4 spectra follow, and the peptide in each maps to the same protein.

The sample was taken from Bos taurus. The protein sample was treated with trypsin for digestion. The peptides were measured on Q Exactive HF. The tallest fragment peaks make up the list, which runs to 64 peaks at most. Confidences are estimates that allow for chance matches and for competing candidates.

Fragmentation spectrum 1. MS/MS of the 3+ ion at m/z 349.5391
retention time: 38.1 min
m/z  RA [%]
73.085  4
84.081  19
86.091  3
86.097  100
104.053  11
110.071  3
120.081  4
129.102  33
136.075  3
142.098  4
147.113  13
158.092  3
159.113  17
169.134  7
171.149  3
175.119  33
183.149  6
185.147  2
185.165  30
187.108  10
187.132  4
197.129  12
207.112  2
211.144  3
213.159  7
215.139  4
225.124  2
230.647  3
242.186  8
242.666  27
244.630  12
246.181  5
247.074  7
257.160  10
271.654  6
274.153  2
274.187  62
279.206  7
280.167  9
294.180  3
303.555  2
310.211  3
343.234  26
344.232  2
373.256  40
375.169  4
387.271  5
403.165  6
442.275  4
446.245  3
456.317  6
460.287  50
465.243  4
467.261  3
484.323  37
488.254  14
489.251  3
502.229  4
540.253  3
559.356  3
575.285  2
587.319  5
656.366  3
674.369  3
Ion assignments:
m/z 84.081: K-NH3 immonium
m/z 86.097: L/I immonium
m/z 104.053: M immonium
m/z 158.092: y1-NH3
m/z 159.113: int(VS-CO)
m/z 175.119: y1
m/z 187.108: int(VS)
m/z 187.132: y3(2+)
m/z 230.647: y4(2+)
m/z 242.186: b2
m/z 244.630: b4(2+)
m/z 247.074: int(MD)
m/z 257.160: y2-NH3
m/z 274.187: y2
m/z 373.256: y3
m/z 375.169: int(KMD)
m/z 442.275: y4-H2O
m/z 460.287: y4
m/z 467.261: y8(2+)
m/z 488.254: b4
m/z 559.356: y5
m/z 587.319: b5
m/z 656.366: y6-H2O
Rank 1: LKMDVSVVR, high

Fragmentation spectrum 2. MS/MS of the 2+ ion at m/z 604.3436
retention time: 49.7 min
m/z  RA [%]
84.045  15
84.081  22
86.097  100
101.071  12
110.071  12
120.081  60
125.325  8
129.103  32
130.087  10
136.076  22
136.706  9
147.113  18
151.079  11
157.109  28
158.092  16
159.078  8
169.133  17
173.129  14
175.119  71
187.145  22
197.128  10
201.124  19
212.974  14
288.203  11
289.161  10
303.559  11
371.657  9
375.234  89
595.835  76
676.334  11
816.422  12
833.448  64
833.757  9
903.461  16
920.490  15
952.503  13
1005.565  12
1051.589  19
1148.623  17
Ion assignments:
m/z 86.097: L/I immonium
m/z 120.081: F immonium
m/z 157.109: y1-H2O
m/z 158.092: y1-NH3
m/z 173.129: int(VT-CO)
m/z 175.119: y1
m/z 201.124: int(VT)
m/z 288.203: y2
m/z 375.234: y3
m/z 595.835: p-NH3(2+)
m/z 816.422: b7-NH3
m/z 833.448: b7
m/z 903.461: b8-NH3
m/z 920.490: b8
m/z 952.503: y8
m/z 1051.589: y9
Rank 1: RVTLTFDSLR, high

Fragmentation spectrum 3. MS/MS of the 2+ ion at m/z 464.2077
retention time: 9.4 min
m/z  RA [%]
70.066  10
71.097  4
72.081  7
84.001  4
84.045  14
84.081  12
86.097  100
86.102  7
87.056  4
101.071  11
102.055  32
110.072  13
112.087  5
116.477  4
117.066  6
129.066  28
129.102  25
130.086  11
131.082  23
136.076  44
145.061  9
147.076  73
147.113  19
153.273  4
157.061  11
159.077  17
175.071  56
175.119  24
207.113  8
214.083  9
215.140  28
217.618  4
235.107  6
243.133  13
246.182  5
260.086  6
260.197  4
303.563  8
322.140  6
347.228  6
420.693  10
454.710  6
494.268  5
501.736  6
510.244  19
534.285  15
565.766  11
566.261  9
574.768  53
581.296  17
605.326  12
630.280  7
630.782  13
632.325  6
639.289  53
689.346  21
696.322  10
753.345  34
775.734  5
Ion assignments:
m/z 84.081: K-NH3 immonium
m/z 86.097: L/I immonium
m/z 129.102: y1-H2O
m/z 130.086: y1-NH3
m/z 147.076: a2
m/z 147.113: y1
m/z 157.061: b2-H2O
m/z 175.071: b2
m/z 214.083: b3-H2O
m/z 260.086: int(SGD)
m/z 260.197: y2
m/z 347.228: y3
m/z 420.693: y8(2+)
m/z 494.268: y4
m/z 581.296: y5
m/z 632.325: y6-CH4SO
m/z 689.346: y7-CH4SO
m/z 696.322: y6
m/z 753.345: y7
Rank 1: SSGDSM[Oxidation]SLK, high

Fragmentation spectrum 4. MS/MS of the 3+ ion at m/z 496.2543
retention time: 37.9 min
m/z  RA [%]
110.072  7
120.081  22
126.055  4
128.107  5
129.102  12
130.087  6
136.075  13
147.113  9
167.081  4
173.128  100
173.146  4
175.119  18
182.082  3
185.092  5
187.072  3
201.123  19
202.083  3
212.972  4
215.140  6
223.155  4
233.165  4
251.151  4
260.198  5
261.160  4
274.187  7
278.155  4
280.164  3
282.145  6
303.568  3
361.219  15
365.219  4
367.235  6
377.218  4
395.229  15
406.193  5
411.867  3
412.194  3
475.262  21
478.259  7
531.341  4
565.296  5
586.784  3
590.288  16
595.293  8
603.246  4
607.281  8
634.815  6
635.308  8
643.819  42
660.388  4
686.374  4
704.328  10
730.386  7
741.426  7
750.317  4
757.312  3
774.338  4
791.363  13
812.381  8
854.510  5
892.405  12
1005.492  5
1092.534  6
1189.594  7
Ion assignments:
m/z 167.081: int(PS-H2O)
m/z 173.128: a2
m/z 175.119: y1
m/z 185.092: int(PS)
m/z 201.123: b2
m/z 202.083: int(SN)
m/z 215.140: int(LT)
m/z 274.187: y2
m/z 280.164: b3-H2O
m/z 282.145: int(PPS)
m/z 361.219: y3
m/z 367.235: a4
m/z 377.218: b4-H2O
m/z 395.229: b4
m/z 475.262: y4
m/z 586.784: y11-NH3(2+)
m/z 590.288: y5
m/z 595.293: y11(2+)
m/z 634.815: y12-H2O(2+)
m/z 635.308: y12-NH3(2+)
m/z 643.819: y12(2+)
m/z 704.328: y6
m/z 774.338: y7-NH3
m/z 791.363: y7
m/z 892.405: y8
m/z 1005.492: y9
m/z 1092.534: y10
Rank 1: SIPPSLTSNDNSVR, high

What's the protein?
Cubilin (CUBN, F1MKV7).